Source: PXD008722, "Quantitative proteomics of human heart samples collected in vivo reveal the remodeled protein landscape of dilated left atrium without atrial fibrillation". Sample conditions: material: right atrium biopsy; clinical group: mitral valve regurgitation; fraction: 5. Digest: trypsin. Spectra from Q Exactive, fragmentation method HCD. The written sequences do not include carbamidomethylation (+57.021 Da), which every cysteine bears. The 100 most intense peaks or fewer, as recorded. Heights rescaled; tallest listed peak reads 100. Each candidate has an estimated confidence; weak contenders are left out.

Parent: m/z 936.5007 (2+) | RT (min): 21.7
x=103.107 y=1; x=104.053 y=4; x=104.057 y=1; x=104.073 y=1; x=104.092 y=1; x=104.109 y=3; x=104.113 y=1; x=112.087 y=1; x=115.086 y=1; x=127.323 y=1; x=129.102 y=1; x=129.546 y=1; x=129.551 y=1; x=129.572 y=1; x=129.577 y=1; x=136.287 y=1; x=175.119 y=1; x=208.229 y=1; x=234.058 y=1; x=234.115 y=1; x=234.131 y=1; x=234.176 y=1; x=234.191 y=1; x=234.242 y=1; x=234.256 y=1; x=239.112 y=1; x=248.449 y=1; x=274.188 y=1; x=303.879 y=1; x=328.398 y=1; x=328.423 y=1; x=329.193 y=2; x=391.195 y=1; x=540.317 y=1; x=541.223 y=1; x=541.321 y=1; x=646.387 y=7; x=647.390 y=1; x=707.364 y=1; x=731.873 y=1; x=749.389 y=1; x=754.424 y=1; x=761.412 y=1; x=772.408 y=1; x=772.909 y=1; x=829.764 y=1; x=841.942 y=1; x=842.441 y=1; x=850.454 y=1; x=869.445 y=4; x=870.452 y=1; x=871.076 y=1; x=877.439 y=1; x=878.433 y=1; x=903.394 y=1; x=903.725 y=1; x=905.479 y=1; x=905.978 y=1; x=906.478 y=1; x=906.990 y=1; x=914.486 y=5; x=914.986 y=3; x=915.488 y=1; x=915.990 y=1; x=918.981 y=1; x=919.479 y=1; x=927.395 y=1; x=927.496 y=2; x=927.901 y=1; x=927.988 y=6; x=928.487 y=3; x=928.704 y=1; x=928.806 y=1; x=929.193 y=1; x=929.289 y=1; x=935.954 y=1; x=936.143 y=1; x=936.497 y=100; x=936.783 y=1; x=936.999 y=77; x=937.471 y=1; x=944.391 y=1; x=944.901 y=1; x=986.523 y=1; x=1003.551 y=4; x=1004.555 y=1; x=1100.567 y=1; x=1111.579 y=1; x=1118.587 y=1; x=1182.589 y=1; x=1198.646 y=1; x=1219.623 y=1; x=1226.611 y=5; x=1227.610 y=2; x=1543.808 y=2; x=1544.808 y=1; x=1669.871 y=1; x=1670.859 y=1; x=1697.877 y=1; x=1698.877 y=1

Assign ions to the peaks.
y1 = 175.119, y2 = 274.188, y6 = 646.387, y7 = 761.412, y9 = 1003.551, y10 = 1118.587, y11 = 1219.623, y14 = 1543.808, y14^2 = 772.408, y15^2 = 850.454, b3 = 329.193, b7 = 754.424, b8 = 869.445, b10 = 1111.579, b11 = 1226.611, b14^2 = 749.389, b16 = 1697.877, y9-17 = 986.523, y10-18 = 1100.567, y15-17^2 = 841.942, prec-18^2 = 927.496, prec-17^2 = 927.988, prec^2 = 936.497, immonium R-17 = 112.087, y6 M+1 = 647.390, y14^2 M+1 = 772.909, y15-17^2 M+1 = 842.441, b8 M+1 = 870.452, prec-17^2 M+1 = 928.487, prec^2 M+1 = 936.999, y9 M+1 = 1004.555, b11 M+1 = 1227.610, y14 M+1 = 1544.808, b16 M+1 = 1698.877

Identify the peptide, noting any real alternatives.
TARPNITDNKDGTITVR (near certain)

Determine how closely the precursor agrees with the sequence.
theoretical_mz=936.5003; error=+0.4 ppm.

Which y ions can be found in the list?
y1, y2, y6, y7, y9, y10, y11, y14 and y15.